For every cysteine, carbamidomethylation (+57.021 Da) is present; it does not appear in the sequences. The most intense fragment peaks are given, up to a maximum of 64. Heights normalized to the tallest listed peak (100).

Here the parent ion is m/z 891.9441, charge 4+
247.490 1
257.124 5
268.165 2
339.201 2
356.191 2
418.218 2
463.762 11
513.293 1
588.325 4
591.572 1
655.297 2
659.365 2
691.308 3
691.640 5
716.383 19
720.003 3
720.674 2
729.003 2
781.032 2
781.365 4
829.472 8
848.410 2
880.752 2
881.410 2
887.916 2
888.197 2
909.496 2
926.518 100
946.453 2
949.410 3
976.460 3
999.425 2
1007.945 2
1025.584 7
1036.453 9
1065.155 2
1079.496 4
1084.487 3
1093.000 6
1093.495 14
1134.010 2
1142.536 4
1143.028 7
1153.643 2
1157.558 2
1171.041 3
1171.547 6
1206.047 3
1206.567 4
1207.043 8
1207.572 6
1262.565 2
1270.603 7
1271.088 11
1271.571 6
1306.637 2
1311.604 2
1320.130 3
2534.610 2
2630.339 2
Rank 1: none found

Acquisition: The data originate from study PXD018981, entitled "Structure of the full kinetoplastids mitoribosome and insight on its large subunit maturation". The study covers Leishmania tarentolae and Trypanosoma cruzi cruzi. Source instrument: Q Exactive.